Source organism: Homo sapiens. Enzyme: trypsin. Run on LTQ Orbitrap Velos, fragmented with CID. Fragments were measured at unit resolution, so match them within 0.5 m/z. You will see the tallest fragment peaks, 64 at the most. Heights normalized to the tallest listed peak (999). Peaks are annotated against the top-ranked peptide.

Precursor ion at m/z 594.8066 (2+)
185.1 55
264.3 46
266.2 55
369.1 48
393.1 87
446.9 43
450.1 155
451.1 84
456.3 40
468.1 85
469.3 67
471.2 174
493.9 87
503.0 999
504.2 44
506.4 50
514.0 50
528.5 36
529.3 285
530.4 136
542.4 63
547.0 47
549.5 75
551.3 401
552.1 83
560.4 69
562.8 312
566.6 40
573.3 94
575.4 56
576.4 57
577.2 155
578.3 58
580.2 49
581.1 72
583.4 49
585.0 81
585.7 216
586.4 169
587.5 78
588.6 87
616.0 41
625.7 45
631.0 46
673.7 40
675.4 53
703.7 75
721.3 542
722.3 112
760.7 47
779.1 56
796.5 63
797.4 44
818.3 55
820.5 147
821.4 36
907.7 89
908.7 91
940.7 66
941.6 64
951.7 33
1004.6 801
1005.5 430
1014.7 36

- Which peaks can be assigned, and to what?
  393.1: y3 +AM[Oxidation]R, 506.4: y4 +L, 721.3: y6 +QS, 820.5: y7 +V, 1004.6: y9 +PS, 503.0: y9^2, 551.3: y10^2 +P, 185.1: b2 +SP, 369.1: b4 +PS, 468.1: b5 +V, 796.5: b8 +QSL, 575.4: y5-H2O, 576.4: y5-NH3, 493.9: y9-H2O^2, 264.3: b3-H2O, 450.1: b5-H2O, 585.7: precursor-H2O^2, 722.3: y6+i, 821.4: y7+i, 1005.5: y9+i

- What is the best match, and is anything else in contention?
  - SPPSVQSLAM[Oxidation]R: 99%

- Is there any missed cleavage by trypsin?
  Missed sites: 0.

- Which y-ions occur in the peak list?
  y3, y4, y6, y7, y9 and y10.

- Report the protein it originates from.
  Histone-lysine N-methyltransferase EHMT2 (EHMT2, Q96KQ7), residues 140 to 150.